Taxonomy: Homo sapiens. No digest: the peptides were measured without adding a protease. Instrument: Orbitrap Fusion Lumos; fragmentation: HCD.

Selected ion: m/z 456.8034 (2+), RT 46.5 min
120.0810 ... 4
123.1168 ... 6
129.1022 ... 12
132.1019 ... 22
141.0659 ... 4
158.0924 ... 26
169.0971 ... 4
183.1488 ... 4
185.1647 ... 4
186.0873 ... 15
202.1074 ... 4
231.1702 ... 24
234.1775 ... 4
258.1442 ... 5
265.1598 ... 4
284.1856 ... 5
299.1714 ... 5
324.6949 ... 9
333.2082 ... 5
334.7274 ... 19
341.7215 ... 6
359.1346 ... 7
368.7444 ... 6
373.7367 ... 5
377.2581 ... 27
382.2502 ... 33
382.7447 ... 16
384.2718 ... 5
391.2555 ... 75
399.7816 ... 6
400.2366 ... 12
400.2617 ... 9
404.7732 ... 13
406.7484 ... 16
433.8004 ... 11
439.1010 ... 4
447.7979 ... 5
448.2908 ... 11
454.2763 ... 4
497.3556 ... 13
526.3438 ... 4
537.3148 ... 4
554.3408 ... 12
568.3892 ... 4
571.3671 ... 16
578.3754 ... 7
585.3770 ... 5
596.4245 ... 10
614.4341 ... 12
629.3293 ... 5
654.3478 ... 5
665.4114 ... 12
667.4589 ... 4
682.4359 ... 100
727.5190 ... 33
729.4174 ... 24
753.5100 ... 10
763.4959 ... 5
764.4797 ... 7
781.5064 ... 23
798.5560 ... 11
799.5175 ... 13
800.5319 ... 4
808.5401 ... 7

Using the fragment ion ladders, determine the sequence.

The neutral mass calculated from the precursor m/z 456.8034 and charge 2+ is 911.592 Da.

The y series goes from the C-terminus, and its starting value is water plus a proton (19.018):
y1 132.1019: +113.0841 = L/I
y2 231.1702: +99.0683 = V
y? 614.4341: +383.2639 = residues not identified by this step
y? 727.5190: +113.0849 = L/I
y? 798.5560: +71.0370 = A
Final y -> MH+: 114.04 = N

For the b series, read from the N-terminus and start from a proton (1.007):
b2 186.0873: +185.0800 = tentatively A + N, or G + Q, order unknown
b3 299.1714: +113.0841 = L/I
b5 554.3408: +255.1694 = tentatively R + V, order unknown
b6 682.4359: +128.0951 = K
b7 781.5064: +99.0705 = V
Step from the last b ion to MH+ less water: 113.08 = L/I

So far the sequence reads NAL{255.1694}KVL, with masses in place of the unread parts. I and L are not distinguished.

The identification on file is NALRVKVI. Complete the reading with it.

255.1694 Da is RV, whose residues add up to 255.170.
Its calculated mass is 911.592 Da, and the precursor gives 911.592.

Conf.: almost certain, 99%
Peak assignments:
132.1019: y1
231.1702: y2
614.4341: y5
727.5190: y6
798.5560: y7
399.7816: y7 2+
186.0873: b2
299.1714: b3
554.3408: b5
682.4359: b6
341.7215: b6 2+
781.5064: b7
391.2555: b7 2+
537.3148: b5-NH3
665.4114: b6-NH3
333.2082: b6-NH3 2+
763.4959: b7-H2O
764.4797: b7-NH3
382.2502: b7-H2O 2+
382.7447: b7-NH3 2+
158.0924: a2
526.3438: a5
753.5100: a7
447.7979: parent-H2O 2+
448.2908: parent-NH3 2+
384.2718: internal RVK
497.3556: internal LRVK